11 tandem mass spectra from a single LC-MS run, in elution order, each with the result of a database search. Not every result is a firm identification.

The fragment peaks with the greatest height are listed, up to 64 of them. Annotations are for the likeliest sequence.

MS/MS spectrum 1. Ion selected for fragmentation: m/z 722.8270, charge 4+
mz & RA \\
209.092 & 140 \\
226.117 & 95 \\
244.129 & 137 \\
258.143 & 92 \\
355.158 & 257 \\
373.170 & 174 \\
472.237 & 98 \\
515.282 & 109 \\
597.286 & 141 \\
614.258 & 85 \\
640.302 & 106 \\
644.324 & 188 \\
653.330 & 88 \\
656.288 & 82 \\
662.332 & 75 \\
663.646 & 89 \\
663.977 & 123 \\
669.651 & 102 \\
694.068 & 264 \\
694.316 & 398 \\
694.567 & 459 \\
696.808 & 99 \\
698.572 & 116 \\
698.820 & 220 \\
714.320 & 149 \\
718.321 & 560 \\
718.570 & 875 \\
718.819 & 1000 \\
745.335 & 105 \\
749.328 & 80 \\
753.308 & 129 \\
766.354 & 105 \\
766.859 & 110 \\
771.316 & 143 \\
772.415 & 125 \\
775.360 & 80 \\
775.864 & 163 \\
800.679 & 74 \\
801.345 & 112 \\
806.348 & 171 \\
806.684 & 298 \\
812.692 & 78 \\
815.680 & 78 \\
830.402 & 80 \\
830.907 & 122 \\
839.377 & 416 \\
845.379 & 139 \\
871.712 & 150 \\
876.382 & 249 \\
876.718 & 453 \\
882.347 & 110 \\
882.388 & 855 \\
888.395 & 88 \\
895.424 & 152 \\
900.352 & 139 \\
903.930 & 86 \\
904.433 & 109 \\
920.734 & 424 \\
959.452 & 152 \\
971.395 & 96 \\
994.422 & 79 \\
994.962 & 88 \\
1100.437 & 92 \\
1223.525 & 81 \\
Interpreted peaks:
m/z 971.395: y8
m/z 1100.437: y9 +E
m/z 226.117: b2 +QP
m/z 830.402: b16^2
m/z 959.452: b18^2 +EE
m/z 209.092: b2-NH3
m/z 718.321: p-H2O^4
m/z 718.570: p-NH3^4
m/z 718.819: p-NH3^4 iso1
m/z 830.907: b16^2 iso1
Call: QPQPSPAEGRAVTNEPEEEELATLS(+79.97)E
Match confidence: 15%
Next best: QPQPSPAEGRAVTNEPEEEELAT(+79.97)LSE 10%; QPQPS(+79.97)PAEGRAVTNEPEEEELATLSE 5%; anything else 70%
Observed mass: 2887.279 Da

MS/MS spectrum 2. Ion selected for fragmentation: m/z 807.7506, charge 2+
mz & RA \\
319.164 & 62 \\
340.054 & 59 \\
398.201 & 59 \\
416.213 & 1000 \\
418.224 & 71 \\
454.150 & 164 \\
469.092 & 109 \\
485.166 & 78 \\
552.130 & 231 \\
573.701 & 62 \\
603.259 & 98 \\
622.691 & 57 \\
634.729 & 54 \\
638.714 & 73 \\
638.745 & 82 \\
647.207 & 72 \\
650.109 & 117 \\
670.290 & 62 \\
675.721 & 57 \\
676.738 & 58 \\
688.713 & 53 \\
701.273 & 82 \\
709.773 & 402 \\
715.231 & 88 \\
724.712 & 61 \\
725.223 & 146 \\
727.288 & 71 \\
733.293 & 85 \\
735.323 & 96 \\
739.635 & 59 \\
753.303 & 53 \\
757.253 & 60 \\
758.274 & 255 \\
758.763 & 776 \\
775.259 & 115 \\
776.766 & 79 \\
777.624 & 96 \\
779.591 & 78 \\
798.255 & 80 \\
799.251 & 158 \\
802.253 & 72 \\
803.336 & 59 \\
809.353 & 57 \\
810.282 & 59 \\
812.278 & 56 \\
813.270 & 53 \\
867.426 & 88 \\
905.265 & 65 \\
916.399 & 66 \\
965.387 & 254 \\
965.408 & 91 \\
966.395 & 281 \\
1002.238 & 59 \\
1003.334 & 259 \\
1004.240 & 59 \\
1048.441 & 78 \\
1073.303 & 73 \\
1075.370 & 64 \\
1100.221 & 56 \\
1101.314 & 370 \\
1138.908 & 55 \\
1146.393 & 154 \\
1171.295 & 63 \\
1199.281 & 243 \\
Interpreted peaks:
m/z 319.164: y3 +GDK
m/z 416.213: y4 +P
m/z 965.387: y9
m/z 1146.393: y10 +T(+79.97)
m/z 573.701: y10^2
m/z 340.054: b3 +S(+79.97)GD
m/z 469.092: b4 +E
m/z 650.109: b5 +T(+79.97)
m/z 1100.221: b9
m/z 1199.281: b10 +V
m/z 398.201: y4-H2O
m/z 867.426: y9-H3PO4
m/z 1048.441: y10-H3PO4
m/z 715.231: y13-H2O^2
m/z 552.130: b5-H3PO4
m/z 1002.238: b9-H3PO4
m/z 1101.314: b10-H3PO4
m/z 1171.295: a10
m/z 758.763: p-H3PO4^2
m/z 799.251: p-NH3^2
m/z 966.395: y9 iso1
Call: S(+79.97)GDET(+79.97)PGS(+79.97)EVPGDK
Match confidence: 70%
Next best: anything else 30%
Observed mass: 1613.487 Da

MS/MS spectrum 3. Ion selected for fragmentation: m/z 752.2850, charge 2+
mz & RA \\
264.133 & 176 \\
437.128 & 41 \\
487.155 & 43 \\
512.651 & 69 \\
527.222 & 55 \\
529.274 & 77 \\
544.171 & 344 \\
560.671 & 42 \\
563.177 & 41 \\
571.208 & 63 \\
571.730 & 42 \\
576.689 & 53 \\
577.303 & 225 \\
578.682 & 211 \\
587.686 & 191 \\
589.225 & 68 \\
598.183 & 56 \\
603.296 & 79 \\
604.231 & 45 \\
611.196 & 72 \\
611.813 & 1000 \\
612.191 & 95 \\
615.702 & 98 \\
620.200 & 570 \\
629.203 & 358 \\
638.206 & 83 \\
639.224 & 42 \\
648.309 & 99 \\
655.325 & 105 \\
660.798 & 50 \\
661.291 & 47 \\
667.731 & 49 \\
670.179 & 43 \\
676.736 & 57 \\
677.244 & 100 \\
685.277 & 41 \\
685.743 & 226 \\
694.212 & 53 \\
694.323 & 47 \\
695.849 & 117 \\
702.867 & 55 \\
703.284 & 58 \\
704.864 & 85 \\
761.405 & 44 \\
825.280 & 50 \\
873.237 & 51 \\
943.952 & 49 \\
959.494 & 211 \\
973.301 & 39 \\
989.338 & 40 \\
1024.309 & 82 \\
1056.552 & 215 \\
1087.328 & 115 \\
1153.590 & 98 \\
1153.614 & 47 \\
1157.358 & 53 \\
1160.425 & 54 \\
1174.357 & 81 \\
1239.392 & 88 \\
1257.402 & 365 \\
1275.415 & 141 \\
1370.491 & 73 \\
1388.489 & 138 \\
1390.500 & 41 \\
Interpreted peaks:
m/z 527.222: b5
m/z 694.212: b6 +S(+79.97)
m/z 1087.328: b9 +YDD
m/z 544.171: b9^2
m/z 1174.357: b10 +S
m/z 587.686: b10^2
m/z 1275.415: b11 +T
m/z 638.206: b11^2
m/z 1388.489: b12 +L
m/z 989.338: b9-H3PO4
m/z 578.682: b10-H2O^2
m/z 1257.402: b11-H2O
m/z 589.225: b11-H3PO4^2
m/z 629.203: b11-H2O^2
m/z 1370.491: b12-H2O
m/z 685.743: b12-H2O^2
m/z 703.284: p-H3PO4^2
Call: SQSSHS(+79.97)YDDSTLP
Match confidence: 35%
Next best: SQSS(+79.97)HSYDDSTLP 15%; SQS(+79.97)SHSYDDSTLP 15%; SQSSHSY(+79.97)DDSTLP 15%; anything else 20%
Species: Homo sapiens
Observed mass: 1502.555 Da

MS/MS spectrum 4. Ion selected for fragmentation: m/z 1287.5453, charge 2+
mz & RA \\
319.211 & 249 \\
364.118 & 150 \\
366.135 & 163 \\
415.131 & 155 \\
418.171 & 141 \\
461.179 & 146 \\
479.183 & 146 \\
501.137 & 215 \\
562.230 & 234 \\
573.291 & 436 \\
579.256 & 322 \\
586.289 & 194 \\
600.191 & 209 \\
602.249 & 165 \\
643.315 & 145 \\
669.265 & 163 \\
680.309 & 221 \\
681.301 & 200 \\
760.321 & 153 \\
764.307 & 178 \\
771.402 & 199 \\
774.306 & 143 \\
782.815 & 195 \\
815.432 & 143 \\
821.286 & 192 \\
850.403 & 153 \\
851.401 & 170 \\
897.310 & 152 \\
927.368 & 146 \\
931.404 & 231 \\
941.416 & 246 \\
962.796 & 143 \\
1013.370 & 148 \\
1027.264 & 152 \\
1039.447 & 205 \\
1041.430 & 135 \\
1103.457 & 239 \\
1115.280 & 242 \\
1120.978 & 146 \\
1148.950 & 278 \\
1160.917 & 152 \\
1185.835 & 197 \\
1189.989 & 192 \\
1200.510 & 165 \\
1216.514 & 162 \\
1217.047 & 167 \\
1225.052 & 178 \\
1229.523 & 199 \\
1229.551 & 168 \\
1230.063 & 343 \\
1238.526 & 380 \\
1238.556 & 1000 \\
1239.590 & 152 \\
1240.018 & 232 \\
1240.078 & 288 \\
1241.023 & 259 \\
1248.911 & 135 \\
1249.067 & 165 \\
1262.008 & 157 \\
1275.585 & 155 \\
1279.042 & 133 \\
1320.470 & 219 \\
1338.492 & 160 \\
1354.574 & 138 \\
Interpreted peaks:
m/z 579.256: y5
m/z 680.309: y6 +T
m/z 850.403: y8 +GI
m/z 573.291: b5
m/z 461.179: y4-NH3
m/z 562.230: y5-NH3
m/z 1275.585: y12-NH3
m/z 941.416: b9-H3PO4
m/z 1238.556: p-H3PO4^2
m/z 1279.042: p-NH3^2
Call: LSSERPS(+79.97)SDGEGVVEN(+0.98)GITTC(+57.02)NGK
Match confidence: 55%
Next best: anything else 45%
Observed mass: 2573.076 Da

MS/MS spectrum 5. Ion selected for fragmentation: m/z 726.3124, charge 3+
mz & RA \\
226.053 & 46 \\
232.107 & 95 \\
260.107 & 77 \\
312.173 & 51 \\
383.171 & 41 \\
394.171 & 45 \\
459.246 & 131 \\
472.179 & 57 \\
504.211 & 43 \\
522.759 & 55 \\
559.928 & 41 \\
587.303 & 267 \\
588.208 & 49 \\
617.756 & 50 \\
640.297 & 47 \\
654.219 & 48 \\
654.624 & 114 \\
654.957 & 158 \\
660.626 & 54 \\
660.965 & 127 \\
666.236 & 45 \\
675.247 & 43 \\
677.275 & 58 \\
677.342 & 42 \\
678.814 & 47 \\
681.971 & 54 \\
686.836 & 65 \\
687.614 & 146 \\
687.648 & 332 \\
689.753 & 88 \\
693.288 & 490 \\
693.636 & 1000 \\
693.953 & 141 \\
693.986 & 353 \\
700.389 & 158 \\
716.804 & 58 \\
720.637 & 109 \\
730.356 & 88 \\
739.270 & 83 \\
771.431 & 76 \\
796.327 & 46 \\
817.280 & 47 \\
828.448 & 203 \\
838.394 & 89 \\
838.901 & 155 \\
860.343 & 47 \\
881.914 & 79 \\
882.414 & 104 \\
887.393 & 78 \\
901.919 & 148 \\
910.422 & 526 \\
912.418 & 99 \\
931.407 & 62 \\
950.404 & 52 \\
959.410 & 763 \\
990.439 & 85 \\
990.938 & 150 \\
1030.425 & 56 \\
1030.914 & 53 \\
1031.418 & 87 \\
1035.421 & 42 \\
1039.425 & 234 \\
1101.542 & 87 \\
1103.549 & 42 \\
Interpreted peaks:
m/z 312.173: y2 +HR
m/z 459.246: y3 +F
m/z 587.303: y4 +Q
m/z 700.389: y5 +L
m/z 771.431: y6 +A
m/z 828.448: y7 +G
m/z 522.759: y9^2 +SE
m/z 1101.542: y10 +G
m/z 686.836: y12^2 +RN(+0.98)
m/z 730.356: y13^2 +S
m/z 959.410: y17^2
m/z 1039.425: y18^2 +C(+57.02)
m/z 693.288: y18^3
m/z 260.107: b2 +VC(+57.02)
m/z 675.247: b12^2
m/z 739.270: b14^2 +GA
m/z 838.394: y15-H2O^2
m/z 838.901: y15-NH3^2
m/z 881.914: y16-H3PO4^2
m/z 910.422: y17-H3PO4^2
m/z 950.404: y17-H2O^2
m/z 990.439: y18-H3PO4^2
m/z 1030.425: y18-H2O^2
m/z 1030.914: y18-NH3^2
m/z 472.179: b8-H2O^2
m/z 1035.421: b10-H3PO4
m/z 666.236: b12-H2O^2
m/z 232.107: a2
m/z 720.637: p-NH3^3
m/z 882.414: y16-H3PO4^2 iso1
m/z 990.938: y18-H3PO4^2 iso1
m/z 1031.418: y18-NH3^2 iso1
Call: VC(+57.02)GS(+79.97)SFSRN(+0.98)GSEGALQFHR
Match confidence: 90%
Mods: carbamidomethylation on C2, phosphorylation on S4 and deamidation on N9
Species: Homo sapiens
Observed mass: 2175.915 Da

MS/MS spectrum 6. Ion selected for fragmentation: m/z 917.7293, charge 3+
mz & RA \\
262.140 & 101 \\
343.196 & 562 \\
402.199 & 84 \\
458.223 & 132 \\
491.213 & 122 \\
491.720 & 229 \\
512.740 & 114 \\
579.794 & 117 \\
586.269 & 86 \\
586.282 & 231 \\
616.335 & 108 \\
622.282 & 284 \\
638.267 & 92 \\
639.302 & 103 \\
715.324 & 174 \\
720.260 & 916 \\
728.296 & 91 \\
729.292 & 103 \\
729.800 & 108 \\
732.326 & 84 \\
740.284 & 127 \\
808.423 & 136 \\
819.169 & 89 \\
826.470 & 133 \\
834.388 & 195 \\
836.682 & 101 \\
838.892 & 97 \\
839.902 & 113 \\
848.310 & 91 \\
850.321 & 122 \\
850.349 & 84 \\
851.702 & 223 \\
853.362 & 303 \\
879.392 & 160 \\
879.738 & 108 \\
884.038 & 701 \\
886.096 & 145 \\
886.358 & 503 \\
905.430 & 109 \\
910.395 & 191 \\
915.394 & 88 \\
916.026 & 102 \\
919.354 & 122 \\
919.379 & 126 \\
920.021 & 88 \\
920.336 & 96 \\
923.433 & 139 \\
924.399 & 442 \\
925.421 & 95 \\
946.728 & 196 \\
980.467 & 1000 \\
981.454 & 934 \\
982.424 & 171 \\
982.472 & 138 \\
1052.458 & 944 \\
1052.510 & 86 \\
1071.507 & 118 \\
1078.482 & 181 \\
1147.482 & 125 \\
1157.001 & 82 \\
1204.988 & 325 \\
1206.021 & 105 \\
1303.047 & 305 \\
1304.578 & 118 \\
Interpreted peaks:
m/z 343.196: y3 +PVQ
m/z 458.223: y4 +D
m/z 586.282: y5 +Q
m/z 715.324: y6 +E
m/z 980.467: y9 +PPA
m/z 740.284: b7
m/z 853.362: b8 +I
m/z 924.399: b9 +A
m/z 491.213: b10^2 +G
m/z 1052.458: b11 +A
m/z 886.358: b18^2
m/z 1147.482: b23^2
m/z 1204.988: b24^2 +D
m/z 1303.047: b26^2 +PV
Call: SHVEDGDIAGAPASS(+79.97)PEAPPAEQDPVQ
Match confidence: 70%
Next best: SHVEDGDIAGAPAS(+79.97)SPEAPPAEQDPVQ 20%
Species: Homo sapiens
Observed mass: 2750.166 Da

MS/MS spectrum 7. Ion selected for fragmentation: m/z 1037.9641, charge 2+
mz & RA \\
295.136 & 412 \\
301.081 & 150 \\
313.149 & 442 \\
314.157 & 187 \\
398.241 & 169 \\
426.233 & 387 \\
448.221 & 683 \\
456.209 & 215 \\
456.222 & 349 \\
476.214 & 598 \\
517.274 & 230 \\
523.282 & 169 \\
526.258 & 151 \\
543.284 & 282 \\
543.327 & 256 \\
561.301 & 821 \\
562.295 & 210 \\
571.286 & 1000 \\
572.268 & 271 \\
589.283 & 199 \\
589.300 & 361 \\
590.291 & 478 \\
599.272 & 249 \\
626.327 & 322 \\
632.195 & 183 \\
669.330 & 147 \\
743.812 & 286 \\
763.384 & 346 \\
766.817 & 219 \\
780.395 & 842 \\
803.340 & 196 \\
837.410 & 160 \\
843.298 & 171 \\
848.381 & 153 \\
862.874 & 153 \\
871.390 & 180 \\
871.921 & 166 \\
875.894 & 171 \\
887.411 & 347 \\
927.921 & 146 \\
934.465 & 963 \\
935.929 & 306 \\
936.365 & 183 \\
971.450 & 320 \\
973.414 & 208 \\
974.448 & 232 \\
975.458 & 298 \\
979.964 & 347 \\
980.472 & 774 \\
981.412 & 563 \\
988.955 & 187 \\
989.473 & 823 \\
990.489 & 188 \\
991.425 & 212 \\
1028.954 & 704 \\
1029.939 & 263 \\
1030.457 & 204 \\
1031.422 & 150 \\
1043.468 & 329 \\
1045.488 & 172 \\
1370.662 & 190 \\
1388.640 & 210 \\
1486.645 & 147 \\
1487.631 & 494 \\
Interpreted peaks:
m/z 456.222: y5
m/z 626.327: y7 +GL
m/z 780.395: y9 +PG
m/z 837.410: y10 +G
m/z 934.465: y11 +P
m/z 1486.645: y16
m/z 743.812: y16^2
m/z 981.412: y20^2
m/z 426.233: b4
m/z 589.300: b5 +Y
m/z 887.411: b8 +PNS
m/z 974.448: b9 +S
m/z 589.283: y14-H3PO4^2
m/z 1388.640: y16-H3PO4
m/z 571.286: b5-H2O
m/z 572.268: b5-NH3
m/z 669.330: b6-NH3
m/z 1043.468: b10-H3PO4
m/z 561.301: a5
m/z 988.955: p-H3PO4^2
m/z 1028.954: p-H2O^2
m/z 295.136: internal-PNT-H2O
m/z 313.149: internal-PNT
Call: LPNTYPNSSS(+79.97)PGPGGLGGSVH
Match confidence: 90%
Next best: LPNTYPNSS(+79.97)SPGPGGLGGSVH 5%
Mods: phosphorylation on S10
Species: Homo sapiens
Observed mass: 2073.914 Da

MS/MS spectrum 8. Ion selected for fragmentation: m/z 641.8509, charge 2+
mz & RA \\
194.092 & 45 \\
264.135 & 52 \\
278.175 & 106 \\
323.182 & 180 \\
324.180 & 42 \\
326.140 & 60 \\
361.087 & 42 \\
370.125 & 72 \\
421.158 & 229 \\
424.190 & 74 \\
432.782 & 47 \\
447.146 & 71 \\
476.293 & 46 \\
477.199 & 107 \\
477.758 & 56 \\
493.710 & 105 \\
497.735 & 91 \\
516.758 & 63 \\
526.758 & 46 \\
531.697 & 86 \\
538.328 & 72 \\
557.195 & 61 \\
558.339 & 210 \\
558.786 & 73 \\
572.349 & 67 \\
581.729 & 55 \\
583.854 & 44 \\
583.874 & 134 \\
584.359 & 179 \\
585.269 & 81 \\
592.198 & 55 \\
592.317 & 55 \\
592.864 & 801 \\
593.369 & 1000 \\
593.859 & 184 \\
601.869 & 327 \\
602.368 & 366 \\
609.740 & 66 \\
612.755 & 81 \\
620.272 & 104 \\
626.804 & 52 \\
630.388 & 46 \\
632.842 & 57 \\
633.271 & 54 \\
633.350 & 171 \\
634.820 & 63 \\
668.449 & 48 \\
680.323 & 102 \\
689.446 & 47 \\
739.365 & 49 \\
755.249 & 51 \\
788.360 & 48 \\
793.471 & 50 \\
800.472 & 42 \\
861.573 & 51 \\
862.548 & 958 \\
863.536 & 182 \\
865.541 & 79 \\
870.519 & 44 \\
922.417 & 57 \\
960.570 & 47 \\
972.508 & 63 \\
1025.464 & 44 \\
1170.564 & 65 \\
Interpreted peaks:
m/z 668.449: y6
m/z 862.548: y8 +PP
m/z 421.158: b3 +PRS(+79.97)
m/z 538.328: y5-NH3
m/z 323.182: b3-H3PO4
m/z 592.864: p-H3PO4^2
m/z 632.842: p-H2O^2
m/z 633.350: p-NH3^2
m/z 593.369: p-H3PO4^2 iso1
Call: PRS(+79.97)PPLPAVIR
Match confidence: 25%
Next best: anything else 75%
Observed mass: 1281.687 Da

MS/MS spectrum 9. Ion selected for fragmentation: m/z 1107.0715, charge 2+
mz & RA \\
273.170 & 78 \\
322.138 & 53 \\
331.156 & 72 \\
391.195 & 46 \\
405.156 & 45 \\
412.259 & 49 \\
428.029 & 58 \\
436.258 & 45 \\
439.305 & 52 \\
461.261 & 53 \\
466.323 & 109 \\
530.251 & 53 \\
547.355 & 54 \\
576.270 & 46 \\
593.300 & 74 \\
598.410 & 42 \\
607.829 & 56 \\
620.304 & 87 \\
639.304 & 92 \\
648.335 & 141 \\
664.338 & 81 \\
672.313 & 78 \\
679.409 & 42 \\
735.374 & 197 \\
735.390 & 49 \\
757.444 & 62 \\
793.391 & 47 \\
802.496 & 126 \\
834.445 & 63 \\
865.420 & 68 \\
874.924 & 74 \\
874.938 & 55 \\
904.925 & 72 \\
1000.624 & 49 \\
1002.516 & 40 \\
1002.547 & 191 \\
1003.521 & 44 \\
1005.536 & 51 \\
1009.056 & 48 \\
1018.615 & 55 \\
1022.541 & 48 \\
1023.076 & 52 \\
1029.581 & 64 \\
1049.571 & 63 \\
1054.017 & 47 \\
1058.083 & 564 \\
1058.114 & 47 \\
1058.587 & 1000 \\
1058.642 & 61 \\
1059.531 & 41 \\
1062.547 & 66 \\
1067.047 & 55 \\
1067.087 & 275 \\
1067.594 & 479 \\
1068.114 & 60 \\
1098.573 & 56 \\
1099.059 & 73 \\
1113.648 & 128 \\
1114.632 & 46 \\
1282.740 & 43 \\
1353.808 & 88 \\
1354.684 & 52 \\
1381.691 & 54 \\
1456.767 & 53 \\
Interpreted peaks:
m/z 593.300: y5
m/z 664.338: y6 +A
m/z 735.374: y7 +A
m/z 834.445: y8 +V
m/z 1002.547: y10 +PA
m/z 802.496: b8
m/z 576.270: y5-NH3
m/z 865.420: y17-H2O^2
m/z 1113.648: b11-H3PO4
m/z 1058.083: p-H3PO4^2
m/z 1098.573: p-NH3^2
m/z 322.138: internal-AYS
m/z 1058.587: p-H3PO4^2 iso1
Call: VRPLPPAAIES(+79.97)PAVAAPAYSR
Match confidence: 90%
Mods: phosphorylation on S11
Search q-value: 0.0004
Species: Homo sapiens
Observed mass: 2212.128 Da

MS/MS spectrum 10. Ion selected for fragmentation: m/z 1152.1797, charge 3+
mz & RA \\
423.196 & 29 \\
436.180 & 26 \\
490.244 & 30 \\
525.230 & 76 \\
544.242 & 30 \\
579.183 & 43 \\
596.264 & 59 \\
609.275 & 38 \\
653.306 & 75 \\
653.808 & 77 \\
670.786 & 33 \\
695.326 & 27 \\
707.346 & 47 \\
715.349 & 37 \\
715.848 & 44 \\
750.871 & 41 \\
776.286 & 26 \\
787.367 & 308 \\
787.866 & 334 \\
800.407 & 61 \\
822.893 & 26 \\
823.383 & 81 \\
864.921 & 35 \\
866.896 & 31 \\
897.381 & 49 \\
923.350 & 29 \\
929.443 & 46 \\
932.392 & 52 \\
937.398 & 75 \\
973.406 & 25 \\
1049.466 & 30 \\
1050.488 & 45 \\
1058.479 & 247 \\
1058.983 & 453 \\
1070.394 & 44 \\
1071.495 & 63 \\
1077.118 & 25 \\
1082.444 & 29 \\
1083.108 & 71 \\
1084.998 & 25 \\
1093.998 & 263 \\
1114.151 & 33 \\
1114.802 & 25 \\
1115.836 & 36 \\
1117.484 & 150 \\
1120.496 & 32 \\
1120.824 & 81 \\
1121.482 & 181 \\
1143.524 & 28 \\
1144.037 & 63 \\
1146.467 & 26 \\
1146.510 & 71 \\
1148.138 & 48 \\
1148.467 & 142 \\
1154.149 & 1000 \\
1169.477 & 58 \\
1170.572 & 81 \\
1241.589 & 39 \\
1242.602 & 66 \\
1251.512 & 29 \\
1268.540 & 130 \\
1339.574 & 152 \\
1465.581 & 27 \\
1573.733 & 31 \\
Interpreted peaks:
m/z 707.346: y6
m/z 937.398: y8 +DD
m/z 1050.488: y9 +L
m/z 653.306: y12^2 +PGT
m/z 1573.733: y16
m/z 787.367: y16^2
m/z 822.893: y17^2 +A
m/z 1058.479: y22^2
m/z 1093.998: y23^2 +A
m/z 1143.524: y24^2 +V
m/z 1070.394: b11
m/z 1169.477: b12 +V
m/z 1268.540: b13 +V
m/z 1339.574: b14 +A
m/z 596.264: y11-NH3^2
m/z 1049.466: y22-H2O^2
m/z 1084.998: y23-H2O^2
m/z 579.183: b6-H2O
m/z 923.350: b10-H2O
m/z 1071.495: b12-H3PO4
m/z 1170.572: b13-H3PO4
m/z 1241.589: b14-H3PO4
m/z 1146.510: p-NH3^3
m/z 423.196: internal-PGGGPG
m/z 653.808: y12^2 iso1
m/z 787.866: y16^2 iso1
m/z 1058.983: y22^2 iso1
Call: S(+79.97)PSGSTSSGLEVVAPEGTSAPGGGPGTLDDSATIC(+57.02)R
Match confidence: 60%
Next best: SPS(+79.97)GSTSSGLEVVAPEGTSAPGGGPGTLDDSATIC(+57.02)R 10%; SPSGS(+79.97)TSSGLEVVAPEGTSAPGGGPGTLDDSATIC(+57.02)R 5%; anything else 25%
Observed mass: 3453.517 Da

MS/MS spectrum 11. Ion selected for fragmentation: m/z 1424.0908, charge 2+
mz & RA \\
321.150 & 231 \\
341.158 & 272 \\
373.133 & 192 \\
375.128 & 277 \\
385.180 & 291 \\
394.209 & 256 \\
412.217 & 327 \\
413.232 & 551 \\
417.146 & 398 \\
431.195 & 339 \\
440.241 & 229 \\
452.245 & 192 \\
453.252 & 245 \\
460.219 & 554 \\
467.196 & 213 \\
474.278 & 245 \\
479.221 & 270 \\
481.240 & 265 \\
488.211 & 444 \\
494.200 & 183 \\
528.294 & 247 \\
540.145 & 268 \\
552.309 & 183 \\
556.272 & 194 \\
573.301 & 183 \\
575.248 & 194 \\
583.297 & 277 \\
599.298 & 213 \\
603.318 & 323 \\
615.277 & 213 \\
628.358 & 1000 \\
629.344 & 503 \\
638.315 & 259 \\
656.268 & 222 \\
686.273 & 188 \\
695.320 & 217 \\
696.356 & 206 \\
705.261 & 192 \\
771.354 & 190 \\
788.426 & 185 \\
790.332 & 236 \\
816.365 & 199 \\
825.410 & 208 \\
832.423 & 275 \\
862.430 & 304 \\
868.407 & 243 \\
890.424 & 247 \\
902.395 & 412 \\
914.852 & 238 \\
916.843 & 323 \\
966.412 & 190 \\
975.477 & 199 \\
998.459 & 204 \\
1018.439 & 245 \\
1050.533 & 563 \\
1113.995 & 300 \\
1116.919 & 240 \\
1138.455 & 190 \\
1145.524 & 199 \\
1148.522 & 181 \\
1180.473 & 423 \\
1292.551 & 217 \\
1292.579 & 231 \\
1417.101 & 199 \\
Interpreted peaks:
m/z 474.278: y3 +WLR
m/z 628.358: y5 +PG
m/z 375.128: b4
m/z 488.211: b5 +L
m/z 771.354: y6-NH3
m/z 583.297: b6-H2O
m/z 868.407: b9-H2O
m/z 460.219: a5
Call: GMEGLISPTEAMGNSNGASS(+79.97)SC(+57.02)PGWLR via the M+1 peak
Match confidence: 10%
Next best: GMEGLISPTEAMGNSNGASSS(+79.97)C(+57.02)PGWLR via the M+1 peak 5%; GMEGLISPTEAMGNS(+79.97)N(+0.98)GASSSC(+57.02)PGWLR 5%; GMEGLISPTEAMGNSNGAS(+79.97)SSC(+57.02)PGWLR via the M+1 peak 5%; anything else 75%
Observed mass: 2846.167 Da (M+1 peak)

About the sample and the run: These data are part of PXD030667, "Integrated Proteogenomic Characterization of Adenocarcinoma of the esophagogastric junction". Taxon: Homo sapiens. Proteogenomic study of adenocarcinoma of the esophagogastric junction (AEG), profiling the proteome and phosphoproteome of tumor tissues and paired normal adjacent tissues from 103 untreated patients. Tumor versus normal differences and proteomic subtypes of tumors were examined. Peptides were generated by digestion with trypsin. The experiment used autoflex as its mass spectrometer.